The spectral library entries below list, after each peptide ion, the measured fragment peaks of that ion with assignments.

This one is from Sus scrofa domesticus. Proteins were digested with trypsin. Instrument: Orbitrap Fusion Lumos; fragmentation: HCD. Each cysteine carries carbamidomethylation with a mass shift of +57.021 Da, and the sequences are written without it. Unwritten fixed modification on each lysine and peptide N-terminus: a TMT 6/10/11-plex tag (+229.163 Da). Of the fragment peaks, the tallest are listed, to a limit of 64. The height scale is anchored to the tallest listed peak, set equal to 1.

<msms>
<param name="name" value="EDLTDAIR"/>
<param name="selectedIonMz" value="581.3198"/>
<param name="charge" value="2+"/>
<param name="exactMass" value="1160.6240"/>
<masses>110.071 116.070 120.081 136.076 156.113 157.133 158.092 173.149 175.119 175.156 176.159 181.589 186.153 188.159 201.123 229.166 230.170 230.176 247.196 248.180 271.176 273.212 288.202 301.207 329.238 331.218 335.684 342.213 359.213 359.240 375.273 376.276 402.255 415.250 433.298 456.292 457.297 472.297 473.293 473.328 474.240 489.360 490.319 528.334 575.389 576.391 586.321 586.377 587.324 604.362 619.365 673.410 674.354 688.398 689.476 748.408 803.399 831.551 846.442 874.435 1003.504 1003.635 1004.503 1004.583</masses>
<heights>0.188 0.037 0.062 0.064 0.035 0.055 0.081 0.035 0.410 0.030 0.074 0.039 0.047 0.105 0.029 0.070 1.000 0.074 0.034 0.050 0.068 0.054 0.058 0.042 0.032 0.131 0.031 0.035 0.167 0.304 0.031 0.365 0.073 0.080 0.048 0.030 0.032 0.119 0.090 0.097 0.203 0.062 0.030 0.035 0.030 0.087 0.037 0.046 0.126 0.038 0.081 0.053 0.040 0.100 0.030 0.057 0.458 0.042 0.039 0.135 0.095 0.031 0.104 0.073</heights>
<ann>"" "" "" "" "" "" "y1-NH3" "" "y1" "" "" "" "" "" "" "" "intact tag" "" "" "" "y2-NH3" "" "y2" "" "" "a1" "" "y3-NH3" "b1" "y3" "" "" "" "" "" "" "" "" "" "" "b2" "" "" "" "" "" "" "" "b3" "" "" "" "" "y6" "" "" "b5" "" "a6" "b6" "" "" "" ""</ann>
</msms>
Confidence: 99%

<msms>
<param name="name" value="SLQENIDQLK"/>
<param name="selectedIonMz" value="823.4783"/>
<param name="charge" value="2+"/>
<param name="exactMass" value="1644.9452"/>
<masses>110.071 124.087 136.075 155.081 158.092 171.076 173.149 175.119 175.156 176.159 181.591 186.153 188.159 230.170 230.177 244.092 248.180 258.108 287.191 289.207 300.118 317.202 330.233 355.124 358.228 376.275 390.200 393.234 397.171 400.275 402.291 430.286 442.247 446.244 447.313 470.757 489.359 495.287 505.318 530.349 558.344 600.391 617.418 618.311 619.361 659.392 687.386 695.355 717.379 732.409 732.445 773.434 801.429 803.402 805.424 832.405 843.438 886.517 902.477 914.511 959.569 961.447 1029.538 1157.594</masses>
<heights>0.054 0.062 0.035 0.028 0.028 0.030 0.041 0.076 0.030 0.063 0.035 0.050 0.109 1.000 0.048 0.042 0.036 0.028 0.045 0.105 0.032 0.289 0.035 0.029 0.064 0.257 0.035 0.035 0.029 0.035 0.097 0.179 0.029 0.033 0.043 0.036 0.087 0.043 0.029 0.073 0.192 0.065 0.123 0.120 0.033 0.078 0.161 0.029 0.044 0.036 0.046 0.057 0.167 0.045 0.029 0.101 0.040 0.040 0.030 0.029 0.034 0.033 0.153 0.028</heights>
<ann>"" "" "" "" "" "" "" "" "" "" "" "" "" "intact tag" "" "int EN" "" "int QE" "" "a1" "" "b1" "" "" "" "y1" "" "" "" "" "a2" "b2" "" "" "" "" "y2" "" "" "a3" "b3" "y3-NH3" "y3" "" "" "a4" "b4" "" "" "" "y4" "a5" "b5" "" "" "" "" "a6" "" "b6" "y6" "" "b7" "b8"</ann>
</msms>
Confidence: 99%

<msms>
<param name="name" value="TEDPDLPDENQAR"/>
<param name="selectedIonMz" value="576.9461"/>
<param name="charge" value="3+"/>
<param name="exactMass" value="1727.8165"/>
<masses>110.071 136.075 158.092 166.053 175.119 175.156 176.159 181.594 185.092 186.152 188.159 213.087 230.170 230.176 243.108 245.076 246.155 248.180 273.212 303.222 331.217 342.129 345.197 359.119 374.214 376.276 386.223 414.218 415.193 416.235 430.286 432.267 456.172 460.261 463.308 471.230 473.199 473.329 488.257 501.788 503.303 513.324 543.803 544.806 544.849 549.287 562.339 574.285 575.288 589.315 599.288 600.273 617.299 672.339 715.301 715.382 732.326 787.367 812.352 825.468 829.378 872.456 930.478 930.566</masses>
<heights>0.064 0.082 0.062 0.036 0.314 0.035 0.068 0.056 0.089 0.040 0.067 0.213 0.602 0.044 0.034 0.032 0.043 0.050 0.087 0.059 0.129 0.049 0.287 0.036 0.044 0.190 0.036 0.697 0.080 0.041 0.134 0.041 0.057 0.141 0.042 0.037 0.035 0.042 0.170 0.036 0.079 0.068 0.053 0.139 0.247 0.491 0.042 0.043 1.000 0.033 0.048 0.040 0.438 0.032 0.044 0.088 0.462 0.962 0.056 0.032 0.513 0.033 0.039 0.035</heights>
<ann>"" "" "y1-NH3" "" "y1" "" "" "" "int DP-CO" "" "" "int DP" "intact tag" "" "int NQ" "int ED" "y2" "" "" "a1" "b1" "int EDP" "" "int DEN" "y3" "" "" "" "y7²⁺" "" "" "a2" "int PDEN" "b2" "" "y4-NH3" "" "" "y4" "" "" "" "" "" "" "" "" "" "b3" "" "y5-H2O" "y5-NH3" "y5" "b4" "y6-NH3" "" "y6" "b5" "y7-NH3" "" "y7" "" "" ""</ann>
</msms>
Confidence: 99%

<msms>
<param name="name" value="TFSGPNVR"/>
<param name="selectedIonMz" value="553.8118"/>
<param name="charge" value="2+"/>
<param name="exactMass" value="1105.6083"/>
<masses>110.071 116.071 120.081 158.092 173.149 175.119 175.156 176.160 188.159 212.103 230.170 257.160 266.150 269.124 274.187 287.191 303.223 305.661 311.171 331.218 340.198 347.180 356.156 356.185 368.193 371.203 376.276 382.698 391.703 433.298 450.292 451.229 455.225 468.256 478.286 481.272 485.283 508.251 525.278 531.799 537.323 542.304 544.806 547.308 565.319 594.345 604.330 612.310 622.340 629.336 634.386 736.419 776.405 788.414 805.440 833.434 877.451 904.508 905.463 931.466 934.475 948.488 949.489 951.498</masses>
<heights>0.121 0.048 0.066 0.120 0.044 0.571 0.051 0.069 0.091 0.189 0.579 0.091 0.072 0.080 0.086 0.059 0.115 0.055 0.096 0.216 0.064 0.146 0.065 0.071 0.065 0.141 0.101 0.051 0.073 0.092 0.083 0.066 0.058 0.163 0.225 0.049 0.087 0.051 0.133 0.055 0.082 0.142 0.067 0.075 0.253 0.063 0.116 0.044 1.000 0.199 0.040 0.045 0.332 0.061 0.183 0.602 0.219 0.054 0.047 0.119 0.052 0.625 0.776 0.249</heights>
<ann>"" "" "imm. F" "y1-NH3" "" "y1" "" "" "" "int PN" "intact tag" "y2-NH3" "" "int GPN" "y2" "" "a1" "" "int PNV" "b1" "" "" "int SGPN" "" "int GPNV" "y3-NH3" "" "" "" "" "a2" "" "" "y4-NH3" "b2" "" "y4" "" "y5-NH3" "" "a3" "y5" "precursor-H2O²⁺" "b3-H2O" "b3" "a4" "b4-H2O" "y6-NH3" "b4" "y6" "" "" "y7" "" "a6" "b6" "" "" "" "" "" "" "" ""</ann>
</msms>
Confidence: 99%

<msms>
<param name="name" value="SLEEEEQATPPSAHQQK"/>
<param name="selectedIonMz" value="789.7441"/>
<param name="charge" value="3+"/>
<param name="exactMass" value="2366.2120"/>
<masses>110.071 188.159 209.103 230.170 238.118 240.097 241.081 256.129 258.108 259.092 266.124 282.144 289.207 317.202 325.187 352.113 353.182 365.193 367.711 376.276 385.229 393.188 402.291 430.286 462.246 487.308 490.241 504.334 507.267 512.791 521.246 531.334 542.350 559.329 561.317 614.382 615.367 618.299 619.326 632.393 660.377 670.361 688.372 718.394 736.927 769.452 799.403 804.440 817.414 832.436 840.488 903.510 918.462 927.521 928.447 931.504 946.457 963.486 1024.573 1046.520 1074.515 1121.626 1145.552 1228.588</masses>
<heights>0.176 0.050 0.074 0.654 0.063 0.143 0.192 0.046 0.054 0.130 0.098 0.115 0.077 0.263 0.080 0.048 0.107 0.084 0.063 0.388 0.137 0.065 0.101 0.310 0.096 0.110 0.087 0.472 0.054 0.153 0.065 0.139 0.117 0.700 0.233 0.071 0.238 0.059 0.098 0.501 0.146 0.050 0.881 0.062 0.128 0.237 0.065 0.052 1.000 0.237 0.106 0.080 0.245 0.129 0.046 0.119 0.723 0.180 0.237 0.149 0.343 0.191 0.131 0.048</heights>
<ann>"imm. H" "" "int AH" "intact tag" "int PSA-H2O" "int EQ-H2O" "int EE-H2O" "int PSA" "int EQ" "int EE" "int HQ" "int PPS" "a1" "b1" "" "" "int PPSA" "" "" "y1" "y4²⁺" "int PSAH" "a2" "b2" "" "y2-NH3" "int PPSAH" "y2" "" "y7²⁺" "int PSAHQ" "a3" "" "b3" "y8²⁺" "y3-H2O" "y3-NH3" "int PPSAHQ" "" "y3" "a4" "b4-H2O" "b4" "" "" "y4" "b5-H2O" "" "b5" "" "y5" "" "a6" "y6" "b6-H2O" "" "b6" "" "y7" "a7" "b7" "y8" "b8" "b9-H2O"</ann>
</msms>
Confidence: 99%

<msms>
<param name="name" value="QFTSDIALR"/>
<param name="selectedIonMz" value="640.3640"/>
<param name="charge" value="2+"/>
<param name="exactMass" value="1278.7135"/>
<masses>110.071 120.081 136.076 158.092 175.119 176.160 181.592 188.160 215.114 219.149 226.082 230.170 232.140 248.181 287.192 288.203 297.144 302.136 311.141 318.153 327.642 330.234 336.647 350.152 358.229 359.157 359.213 368.163 373.669 376.276 376.677 377.206 400.193 406.266 428.235 432.192 434.261 471.314 472.323 492.233 505.335 519.252 533.329 557.278 621.275 646.413 671.320 688.347 730.339 735.318 752.345 761.440 771.384 799.378 808.404 835.382 863.376 918.452 921.487 946.447 982.449 992.524 1010.444 1121.584</masses>
<heights>0.154 0.858 0.083 0.164 0.352 0.076 0.065 0.091 0.062 0.091 0.123 0.929 0.529 0.076 0.098 0.073 0.088 0.089 0.145 0.090 0.062 0.092 0.079 0.096 0.213 0.167 0.077 0.263 0.063 0.208 0.069 0.122 0.214 0.097 0.215 0.357 0.157 0.078 0.305 0.411 0.064 0.226 0.199 0.126 0.431 0.087 0.350 0.182 0.078 0.500 0.130 0.290 0.306 0.787 0.425 0.229 1.000 0.224 0.090 0.285 0.091 0.065 0.151 0.118</heights>
<ann>"" "imm. F" "" "y1-NH3" "y1" "" "" "" "" "" "" "intact tag" "" "" "" "y2" "" "" "" "" "" "a1" "" "" "b1" "" "" "" "" "" "" "" "" "" "" "" "" "" "y4" "" "" "" "" "" "" "" "" "" "" "" "" "" "" "" "b5" "" "" "" "b6" "" "" "b7" "" ""</ann>
</msms>
Confidence: 99%